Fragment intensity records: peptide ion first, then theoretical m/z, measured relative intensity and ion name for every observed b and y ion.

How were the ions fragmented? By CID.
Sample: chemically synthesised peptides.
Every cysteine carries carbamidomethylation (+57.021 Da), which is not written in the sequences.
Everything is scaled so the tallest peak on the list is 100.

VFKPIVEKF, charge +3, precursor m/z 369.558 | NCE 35
• 504.2999 <100%> [y8++]
• 430.7657 <28%> [y7++]
• 732.4291 <11%> [y6]
• 423.2238 <8%> [y3]
• 522.2922 <7%> [y4]
• 247.1441 <5%> [b2]
• 342.7258 <3%> [b6++]
• 585.3759 <3%> [b5]
• 261.6497 <3%> [y4++]
• 293.1916 <3%> [b5++]
• 166.0863 <2%> [y1]
• 294.1812 <1%> [y2]
• 471.2946 <1%> [b8++]
• 407.2471 <1%> [b7++]
• 813.4869 <1%> [b7]
• 635.3763 <1%> [y5]
• 684.4443 <1%> [b6]
• 375.2391 <1%> [b3]
• 212.1155 <1%> [y3++]
• 236.6496 <1%> [b4++]
• 318.1918 <1%> [y5++]
• 860.5240 <1%> [y7]
• 472.2918 <1%> [b4]
• 147.5943 <1%> [y2++]

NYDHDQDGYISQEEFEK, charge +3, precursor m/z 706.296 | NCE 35
• 896.3996 <100%> [y7]
• 611.2440 <63%> [b10++]
• 554.7020 <47%> [b9++]
• 1108.3966 <42%> [b9]
• 985.8874 <39%> [b16++]
• 505.2455 <30%> [y8++]
• 681.3090 <28%> [y5]
• 809.3676 <24%> [y6]
• 847.8319 <23%> [b14++]
• 1009.4836 <22%> [y8]
• 783.3106 <20%> [b13++]
• 448.7034 <17%> [y7++]
• 552.2664 <15%> [y4]
• 654.7600 <13%> [b11++]
• 1221.4807 <10%> [b10]
• 423.2238 <10%> [y3]
• 921.3661 <10%> [b15++]
• 920.3870 <8%> [y15++]
• 945.3333 <7%> [b8]
• 888.3118 <5%> [b7]
• 718.7893 <4%> [b12++]
• 586.7772 <4%> [y9++]
• 276.1554 <3%> [y2]
• 773.2849 <3%> [b6]
• 405.1874 <3%> [y6++]
• 615.2878 <2%> [y10++]
• 473.1703 <2%> [b8++]
• 530.1994 <2%> [b4]
• 1308.5127 <1%> [b11]
• 444.6596 <1%> [b7++]
• 672.8013 <1%> [y11++]
• 278.1135 <1%> [b2]
• 387.1461 <1%> [b6++]
• 1172.5470 <1%> [y9]
• 1001.9187 <1%> [y16++]
• 341.1581 <1%> [y5++]
• 393.1405 <1%> [b3]
• 1436.5713 <1%> [b12]
• 1565.6139 <1%> [b13]
• 1229.5685 <1%> [y10]
• 323.1168 <1%> [b5++]
• 212.1155 <1%> [y3++]

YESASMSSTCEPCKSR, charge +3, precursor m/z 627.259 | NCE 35
• 794.3316 <100%> [y14++]
• 715.2971 <16%> [y12++]
• 293.1132 <13%> [b2]
• 750.8156 <10%> [y13++]
• 606.2608 <7%> [y10++]
• 858.8529 <6%> [y15++]
• 671.7811 <5%> [y11++]
• 562.7448 <2%> [y9++]
• 843.3189 <2%> [b8]
• 380.1452 <2%> [b3]
• 519.2288 <1%> [y8++]
• 776.3719 <1%> [y6]
• 451.1823 <1%> [b4]
• 468.7049 <1%> [y7++]
• 324.1683 <1%> [y5++]
• 538.2144 <1%> [b5]
• 669.2549 <1%> [b6]
• 647.3293 <1%> [y5]
• 756.2869 <1%> [b7]
• 853.3287 <1%> [b15++]
• 550.2766 <1%> [y4]
• 262.1510 <1%> [y2]
• 390.2459 <1%> [y3]
• 936.4026 <1%> [y7]
• 809.8127 <1%> [b14++]
• 1104.3972 <1%> [b10]
• 1124.4823 <1%> [y9]
• 944.3666 <1%> [b9]
• 1037.4503 <1%> [y8]
• 1211.5143 <1%> [y10]
• 1233.4398 <1%> [b11]

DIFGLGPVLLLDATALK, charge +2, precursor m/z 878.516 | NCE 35
• 1210.7406 <100%> [y12]
• 1153.7191 <68%> [y11]
• 764.4609 <38%> [y15++]
• 546.2922 <27%> [b5]
• 603.3137 <17%> [b6]
• 844.5139 <17%> [y8]
• 731.4298 <14%> [y7]
• 957.5979 <12%> [y9]
• 618.3457 <11%> [y6]
• 433.2082 <11%> [b4]
• 690.9267 <10%> [y14++]
• 1138.6870 <10%> [b11]
• 1025.6030 <9%> [b10]
• 912.5189 <8%> [b9]
• 799.4349 <7%> [b8]
• 1380.8461 <7%> [y14]
• 1323.8246 <6%> [y13]
• 1609.9199 <5%> [b16]
• 1324.7511 <5%> [b13]
• 432.2816 <5%> [y4]
• 1425.7988 <3%> [b14]
• 503.3188 <3%> [y5]
• 331.2340 <3%> [y3]
• 376.1867 <2%> [b3]
• 605.8739 <2%> [y12++]
• 1253.7140 <2%> [b12]
• 662.4160 <2%> [y13++]
• 1496.8359 <2%> [b15]
• 700.3665 <1%> [b7]
• 577.3632 <1%> [y11++]
• 1527.9146 <1%> [y15]
• 1056.6664 <1%> [y10]
• 260.1969 <1%> [y2]
• 479.3026 <1%> [y9++]

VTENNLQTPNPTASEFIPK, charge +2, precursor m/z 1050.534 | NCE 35
• 1200.6259 <100%> [y11]
• 1301.6736 <68%> [y12]
• 1856.9025 <24%> [b17]
• 1429.7322 <20%> [y13]
• 900.4421 <17%> [b8]
• 989.5302 <16%> [y9]
• 791.4298 <15%> [y7]
• 799.3945 <12%> [b7]
• 720.3926 <11%> [y6]
• 1596.7500 <8%> [b15]
• 1000.9998 <8%> [y18++]
• 671.3359 <7%> [b6]
• 997.4949 <6%> [b9]
• 1542.8163 <6%> [y14]
• 892.4775 <5%> [y8]
• 558.2518 <5%> [b5]
• 633.3607 <5%> [y5]
• 1111.5378 <4%> [b10]
• 1467.7074 <4%> [b14]
• 357.2496 <4%> [y3]
• 1743.8184 <4%> [b16]
• 552.2902 <4%> [y10++]
• 444.2089 <4%> [b4]
• 1656.8591 <4%> [y15]
• 1380.6754 <4%> [b13]
• 1103.5731 <3%> [y10]
• 1309.6383 <3%> [b12]
• 504.3181 <3%> [y4]
• 828.9332 <2%> [y15++]
• 950.4760 <2%> [y17++]
• 715.3698 <2%> [y13++]
• 651.3405 <1%> [y12++]

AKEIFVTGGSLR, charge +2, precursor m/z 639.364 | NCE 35
• 836.4625 <100%> [y8]
• 590.3256 <62%> [y6]
• 689.3940 <61%> [y7]
• 1078.5891 <55%> [y10]
• 949.5466 <44%> [y9]
• 489.2780 <34%> [y5]
• 688.4028 <26%> [b6]
• 442.2660 <20%> [b4]
• 589.3344 <17%> [b5]
• 789.4505 <16%> [b7]
• 329.1819 <14%> [b3]
• 603.8457 <11%> [y11++]
• 200.1394 <8%> [b2]
• 432.2565 <8%> [y4]
• 846.4720 <5%> [b8]
• 375.2350 <3%> [y3]
• 1103.6095 <2%> [b11]
• 903.4935 <2%> [b9]
• 288.2030 <1%> [y2]
• 990.5255 <1%> [b10]
• 552.3084 <1%> [b11++]
• 418.7349 <1%> [y8++]
• 345.2007 <1%> [y7++]
• 475.2769 <1%> [y9++]
• 395.2289 <1%> [b7++]
• 452.2504 <1%> [b9++]
• 1206.6841 <1%> [y11]

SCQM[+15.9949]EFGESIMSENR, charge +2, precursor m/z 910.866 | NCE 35
• 1022.4572 <100%> [y9]
• 636.2770 <84%> [y5]
• 836.3931 <78%> [y7]
• 505.2365 <60%> [y4]
• 1169.5255 <56%> [y10]
• 1298.5681 <43%> [y11]
• 1316.4956 <41%> [b11]
• 787.3347 <35%> [y13++]
• 1185.4551 <28%> [b10]
• 799.2750 <27%> [b6]
• 985.3390 <25%> [b8]
• 749.3610 <22%> [y6]
• 965.4357 <19%> [y8]
• 652.2065 <18%> [b5]
• 867.3500 <18%> [y14++]
• 523.1639 <15%> [b4]
• 1445.6035 <14%> [y12]
• 856.2964 <10%> [b7]
• 289.1619 <10%> [y2]
• 1532.5702 <10%> [b13]
• 418.2045 <9%> [y3]
• 1072.3710 <9%> [b9]
• 1403.5276 <9%> [b12]
• 1646.6132 <5%> [b14]
• 1573.6621 <4%> [y13]
• 723.3054 <4%> [y12++]
• 376.1285 <4%> [b3]
• 483.2215 <2%> [y8++]
• 511.7322 <1%> [y9++]
• 585.2664 <1%> [y10++]

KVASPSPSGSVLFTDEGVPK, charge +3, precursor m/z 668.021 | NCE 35
• 879.9491 <100%> [b18++]
• 244.1656 <23%> [y2]
• 555.8113 <12%> [b12++]
• 892.4411 <11%> [y8]
• 830.4149 <10%> [b17++]
• 745.3727 <7%> [y7]
• 629.3455 <6%> [b13++]
• 499.2693 <6%> [b11++]
• 644.3250 <5%> [y6]
• 1005.5251 <5%> [y9]
• 801.9041 <4%> [b16++]
• 997.5313 <3%> [b11]
• 343.2340 <3%> [y3]
• 386.2398 <3%> [b4]
• 679.8694 <2%> [b14++]
• 737.3828 <2%> [b15++]
• 529.2980 <2%> [y5]
• 928.4755 <2%> [b19++]
• 503.2662 <2%> [y9++]
• 446.7242 <2%> [y8++]
• 400.2554 <2%> [y4]
• 299.2078 <1%> [b3]
• 449.7351 <1%> [b10++]
• 1110.6154 <1%> [b12]
• 570.3246 <1%> [b6]
• 887.9465 <1%> [y18++]
• 596.3164 <1%> [y11++]
• 898.4629 <1%> [b10]
• 624.8271 <1%> [y12++]
• 754.4094 <1%> [b8]
• 808.9119 <1%> [y16++]
• 716.8696 <1%> [y14++]
• 937.4807 <1%> [y19++]
• 852.4280 <1%> [y17++]
• 1104.5935 <1%> [y10]
• 242.1499 <1%> [b5++]
• 228.1707 <1%> [b2]
• 406.2191 <1%> [b9++]
• 760.3856 <1%> [y15++]
• 811.4308 <1%> [b9]
• 334.1923 <1%> [b7++]
• 373.1900 <1%> [y7++]
• 265.1526 <1%> [y5++]
• 1248.6471 <1%> [y12]
• 483.2926 <1%> [b5]
• 1432.7318 <1%> [y14]
• 1659.8224 <1%> [b17]

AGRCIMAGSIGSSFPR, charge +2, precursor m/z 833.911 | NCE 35
• 1109.5408 <100%> [y11]
• 978.5003 <94%> [y10]
• 907.4632 <91%> [y9]
• 1395.6508 <83%> [b14]
• 1382.6555 <54%> [y13]
• 1222.6249 <47%> [y12]
• 650.3256 <40%> [y6]
• 272.1717 <32%> [y2]
• 763.4097 <32%> [y7]
• 760.3593 <28%> [b7]
• 689.3221 <26%> [b6]
• 769.8820 <25%> [y14++]
• 1017.4968 <21%> [b10]
• 1074.5183 <21%> [b11]
• 850.4418 <20%> [y8]
• 1248.5824 <20%> [b13]
• 817.3807 <19%> [b8]
• 798.3927 <16%> [y15++]
• 904.4128 <16%> [b9]
• 593.3042 <15%> [y5]
• 1492.7035 <14%> [b15]
• 285.1670 <14%> [b3]
• 1161.5503 <12%> [b12]
• 506.2722 <10%> [y4]
• 558.2817 <10%> [b5]
• 445.1976 <9%> [b4]
• 581.2788 <8%> [b12++]
• 691.8314 <8%> [y13++]
• 419.2401 <8%> [y3]
• 698.3290 <4%> [b14++]
• 555.2740 <4%> [y11++]
• 454.2352 <2%> [y9++]
• 509.2520 <1%> [b10++]
• 1538.7566 <1%> [y14]

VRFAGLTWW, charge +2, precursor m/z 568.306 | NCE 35
• 931.5148 <100%> [b8]
• 644.3879 <64%> [b6]
• 745.4355 <45%> [b7]
• 492.2242 <35%> [y3]
• 391.1765 <32%> [y2]
• 205.0972 <25%> [y1]
• 466.2610 <17%> [b8++]
• 880.4352 <9%> [y7]
• 474.2823 <9%> [b4]
• 662.3297 <5%> [y5]
• 256.1768 <4%> [b2]
• 531.3038 <3%> [b5]
• 605.3082 <2%> [y4]
• 733.3668 <2%> [y6]
• 403.2452 <2%> [b3]
• 1036.5363 <1%> [y8]
• 518.7718 <1%> [y8++]
• 322.6976 <1%> [b6++]
• 266.1555 <1%> [b5++]

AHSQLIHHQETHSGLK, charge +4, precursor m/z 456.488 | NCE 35
• 538.9498 <100%> [y14+++]
• 321.6821 <32%> [y6++]
• 591.2941 <27%> [b10++]
• 518.7621 <22%> [y9++]
• 209.1033 <18%> [b2]
• 587.2916 <17%> [y10++]
• 559.6132 <16%> [b15+++]
• 700.3757 <15%> [y12++]
• 404.2504 <14%> [y4]
• 391.8635 <12%> [y10+++]
• 450.2327 <8%> [y8++]
• 509.9391 <8%> [y13+++]
• 521.9186 <7%> [b14+++]
• 394.2141 <7%> [b7++]
• 394.5319 <7%> [b10+++]
• 526.7728 <6%> [b9++]
• 643.8336 <6%> [y11++]
• 346.1772 <5%> [y9+++]
• 584.6360 <5%> [y15+++]
• 650.3621 <5%> [b6]
• 537.2780 <5%> [b5]
• 271.1583 <4%> [y5++]
• 541.3093 <4%> [y5]
• 473.9007 <4%> [b12+++]
• 428.2144 <3%> [b11+++]
• 642.3569 <3%> [y6]
• 502.9114 <3%> [b13+++]
• 386.2034 <2%> [y7++]
• 147.1128 <2%> [y1]
• 317.2183 <2%> [y3]
• 181.1079 <2%> [y5+++]
• 296.1353 <2%> [b3]
• 787.4210 <2%> [b7]
• 424.1939 <2%> [b4]
• 260.1969 <2%> [y2]
• 771.3995 <1%> [y7]
• 641.8180 <1%> [b11++]
• 710.3475 <1%> [b12++]
• 782.3742 <1%> [b14++]
• 899.4581 <1%> [y8]
• 462.7436 <1%> [b8++]
• 269.1426 <1%> [b5++]
• 325.6847 <1%> [b6++]
• 351.5177 <1%> [b9+++]
• 202.6288 <1%> [y4++]
• 924.4799 <1%> [b8]
• 1036.5171 <1%> [y9]
• 214.7905 <1%> [y6+++]
• 308.8315 <1%> [b8+++]
• 263.1452 <1%> [b7+++]

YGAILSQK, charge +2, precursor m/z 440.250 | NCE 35
• 475.2875 <100%> [y4]
• 659.4086 <69%> [y6]
• 588.3715 <69%> [y5]
• 221.0921 <60%> [b2]
• 292.1292 <53%> [b3]
• 716.4301 <52%> [y7]
• 362.2034 <46%> [y3]
• 405.2133 <33%> [b4]
• 518.2973 <19%> [b5]
• 733.3879 <4%> [b7]
• 147.1128 <3%> [y1]
• 275.1714 <2%> [y2]
• 330.2080 <2%> [y6++]
• 605.3293 <1%> [b6]
• 358.7187 <1%> [y7++]
• 294.6894 <1%> [y5++]
• 238.1474 <1%> [y4++]

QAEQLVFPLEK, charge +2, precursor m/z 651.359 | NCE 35
• 633.3607 <100%> [y5]
• 486.2922 <53%> [y4]
• 732.4291 <46%> [y6]
• 845.5131 <21%> [y7]
• 816.4250 <14%> [b7]
• 669.3566 <14%> [b6]
• 1102.6143 <10%> [y9]
• 487.2895 <10%> [y8++]
• 973.5717 <8%> [y8]
• 570.2882 <7%> [b5]
• 329.1456 <5%> [b3]
• 1155.6045 <5%> [b10]
• 457.2041 <2%> [b4]
• 276.1554 <2%> [y2]
• 200.1030 <1%> [b2]
• 389.2395 <1%> [y3]
• 1026.5619 <1%> [b9]
• 1173.6514 <1%> [y10]
• 587.3293 <1%> [y10++]
• 423.2602 <1%> [y7++]
• 913.4778 <1%> [b8]
• 366.7182 <1%> [y6++]
• 317.1840 <1%> [y5++]